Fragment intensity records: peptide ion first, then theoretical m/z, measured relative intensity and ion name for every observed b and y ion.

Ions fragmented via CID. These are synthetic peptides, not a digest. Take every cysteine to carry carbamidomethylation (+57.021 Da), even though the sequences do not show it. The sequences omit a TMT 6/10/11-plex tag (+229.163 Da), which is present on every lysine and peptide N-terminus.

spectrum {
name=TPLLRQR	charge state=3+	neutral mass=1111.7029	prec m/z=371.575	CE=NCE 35
    mz 286.685 intens 1000 <y4 2+>
    mz 541.355 intens 796 <b3>
    mz 331.218 intens 775 <b1>
    mz 469.803 intens 694 <b6 2+>
    mz 405.774 intens 633 <b5 2+>
    mz 391.753 intens 612 <y6 2+>
    mz 175.119 intens 592 <y1>
    mz 303.178 intens 490 <y2>
    mz 230.143 intens 286 <y3 2+>
    mz 343.227 intens 224 <y5 2+>
    mz 572.363 intens 163 <y4>
    mz 428.271 intens 102 <b2>
    mz 654.439 intens 82 <b4>
    mz 459.279 intens 61 <y3>
}

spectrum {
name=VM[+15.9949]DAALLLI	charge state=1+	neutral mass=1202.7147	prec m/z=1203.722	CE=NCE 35
    mz 1072.627 intens 1000 <b8>
    mz 959.543 intens 310 <b7>
    mz 846.459 intens 160 <b6>
    mz 733.375 intens 70 <b5>
    mz 591.301 intens 60 <b3>
    mz 542.391 intens 20 <y5>
    mz 662.338 intens 20 <b4>
    mz 875.491 intens 10 <y8>
}

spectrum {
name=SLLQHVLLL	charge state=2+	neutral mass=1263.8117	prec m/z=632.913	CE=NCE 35
    mz 510.824 intens 1000 <b7 2+>
    mz 567.366 intens 910 <b8 2+>
    mz 454.282 intens 640 <b6 2+>
    mz 404.748 intens 320 <b5 2+>
    mz 671.429 intens 110 <b4>
    mz 808.488 intens 50 <b5>
    mz 907.556 intens 40 <b6>
    mz 543.370 intens 20 <b3>
    mz 594.397 intens 20 <y5>
}

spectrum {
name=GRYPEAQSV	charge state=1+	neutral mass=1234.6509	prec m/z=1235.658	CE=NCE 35
    mz 832.451 intens 1000 <b5>
    mz 606.356 intens 220 <b3>
    mz 443.293 intens 180 <b2>
    mz 1118.579 intens 180 <b8>
    mz 1031.547 intens 130 <b7>
    mz 793.373 intens 90 <y7>
    mz 903.489 intens 90 <b6>
    mz 630.309 intens 60 <y6>
    mz 949.474 intens 50 <y8>
    mz 703.409 intens 40 <b4>
}

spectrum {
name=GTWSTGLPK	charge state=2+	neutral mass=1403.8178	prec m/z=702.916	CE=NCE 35
    mz 473.328 intens 1000 <y2>
    mz 932.504 intens 740 <b7>
    mz 819.420 intens 320 <b6>
    mz 831.514 intens 220 <y6>
    mz 643.434 intens 200 <y4>
    mz 744.482 intens 190 <y5>
    mz 574.319 intens 140 <b3>
    mz 661.351 intens 130 <b4>
    mz 1017.593 intens 120 <y7>
    mz 762.398 intens 110 <b5>
    mz 376.276 intens 90 <y1>
    mz 388.239 intens 90 <b2>
    mz 586.413 intens 50 <y3>
    mz 1118.641 intens 50 <y8>
    mz 287.192 intens 30 <b1>
    mz 1029.557 intens 20 <b8>
    mz 509.300 intens 10 <y7 2+>
}

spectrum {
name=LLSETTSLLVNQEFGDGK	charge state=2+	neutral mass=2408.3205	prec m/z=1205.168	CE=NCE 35
    mz 1123.558 intens 1000 <y8>
    mz 433.297 intens 850 <y2>
    mz 1187.708 intens 750 <b9>
    mz 1335.711 intens 610 <y10>
    mz 1286.777 intens 570 <b10>
    mz 1222.627 intens 460 <y9>
    mz 1074.624 intens 420 <b8>
    mz 1977.038 intens 400 <b16>
    mz 961.540 intens 350 <b7>
    mz 752.414 intens 300 <y5>
    mz 672.413 intens 270 <b4>
    mz 1535.827 intens 260 <y12>
    mz 874.508 intens 240 <b6>
    mz 773.461 intens 220 <b5>
    mz 1448.795 intens 200 <y11>
    mz 1737.922 intens 170 <y14>
    mz 456.338 intens 160 <b2>
    mz 881.457 intens 160 <y6>
    mz 1636.874 intens 160 <y13>
    mz 1657.921 intens 160 <b13>
    mz 605.346 intens 150 <y4>
    mz 1400.820 intens 150 <b11>
    mz 1009.515 intens 130 <y7>
    mz 543.370 intens 120 <b3>
    mz 1953.997 intens 120 <y16>
    mz 1528.878 intens 90 <b12>
    mz 1804.989 intens 90 <b14>
    mz 1866.965 intens 70 <y15>
    mz 376.276 intens 50 <y1>
    mz 548.324 intens 50 <y3>
    mz 343.254 intens 40 <b1>
    mz 933.986 intens 30 <y15 2+>
    mz 1862.011 intens 30 <b15>
}

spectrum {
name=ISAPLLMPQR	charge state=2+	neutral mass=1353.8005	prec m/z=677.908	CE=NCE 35
    mz 1012.561 intens 1000 <y9>
    mz 854.492 intens 770 <y7>
    mz 955.585 intens 690 <b7>
    mz 343.254 intens 540 <b1>
    mz 824.544 intens 450 <b6>
    mz 501.323 intens 440 <b3>
    mz 430.286 intens 310 <b2>
    mz 400.230 intens 220 <y3>
    mz 925.529 intens 220 <y8>
    mz 711.460 intens 170 <b5>
    mz 531.271 intens 110 <y4>
    mz 644.355 intens 110 <y5>
    mz 1180.696 intens 110 <b9>
    mz 598.376 intens 50 <b4>
    mz 427.749 intens 20 <y7 2+>
    mz 506.784 intens 20 <y9 2+>
    mz 757.439 intens 20 <y6>
    mz 463.268 intens 10 <y8 2+>
}

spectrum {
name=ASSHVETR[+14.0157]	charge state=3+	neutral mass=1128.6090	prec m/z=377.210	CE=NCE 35
    mz 419.225 intens 1000 <y3>
    mz 518.293 intens 840 <y4>
    mz 306.669 intens 770 <b4 2+>
    mz 356.203 intens 590 <b5 2+>
    mz 371.696 intens 570 <y6 2+>
    mz 290.182 intens 550 <y2>
    mz 420.724 intens 530 <b6 2+>
    mz 328.180 intens 350 <y5 2+>
    mz 612.330 intens 240 <b4>
    mz 259.650 intens 80 <y4 2+>
    mz 475.271 intens 60 <b3>
    mz 388.239 intens 50 <b2>
    mz 189.135 intens 40 <y1>
    mz 471.248 intens 40 <b7 2+>
    mz 655.352 intens 40 <y5>
    mz 711.399 intens 10 <b5>
}

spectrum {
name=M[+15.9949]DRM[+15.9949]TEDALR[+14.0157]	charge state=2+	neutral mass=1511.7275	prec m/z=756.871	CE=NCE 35
    mz 373.256 intens 1000 <y3>
    mz 1140.486 intens 720 <b7>
    mz 488.283 intens 230 <y4>
    mz 492.233 intens 220 <b2>
    mz 511.258 intens 210 <y8 2+>
    mz 1021.510 intens 210 <y8>
    mz 1025.459 intens 120 <b6>
    mz 1324.607 intens 110 <b9>
    mz 662.807 intens 70 <b9 2+>
    mz 648.334 intens 60 <b3>
    mz 568.772 intens 50 <y9 2+>
    mz 617.325 intens 50 <y5>
    mz 718.373 intens 40 <y6>
    mz 865.408 intens 40 <y7>
    mz 513.233 intens 20 <b6 2+>
    mz 570.747 intens 20 <b7 2+>
    mz 606.265 intens 20 <b8 2+>
    mz 1211.523 intens 10 <b8>
}

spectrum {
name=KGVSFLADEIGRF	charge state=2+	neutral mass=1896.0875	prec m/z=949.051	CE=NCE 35
    mz 1276.767 intens 1000 <b8>
    mz 621.336 intens 686 <y5>
    mz 866.512 intens 414 <b12 2+>
    mz 703.408 intens 329 <b9 2+>
    mz 638.887 intens 314 <b8 2+>
    mz 655.841 intens 257 <y12 2+>
    mz 1310.674 intens 257 <y12>
    mz 492.293 intens 200 <y4>
    mz 587.428 intens 186 <b1>
    mz 830.550 intens 186 <b4>
    mz 1405.809 intens 171 <b9>
    mz 743.518 intens 129 <b3>
    mz 759.950 intens 129 <b10 2+>
    mz 1154.584 intens 129 <y10>
    mz 1090.703 intens 114 <b6>
    mz 807.400 intens 100 <y7>
    mz 977.618 intens 100 <b5>
    mz 788.461 intens 86 <b11 2+>
    mz 1161.740 intens 86 <b7>
    mz 644.450 intens 71 <b2>
    mz 736.362 intens 71 <y6>
    mz 920.484 intens 71 <y8>
    mz 545.855 intens 57 <b6 2+>
    mz 581.373 intens 57 <b7 2+>
    mz 1067.552 intens 57 <y9>
    mz 1253.652 intens 43 <y11>
    mz 1518.893 intens 29 <b10>
    mz 1575.915 intens 29 <b11>
    mz 379.209 intens 14 <y3>
}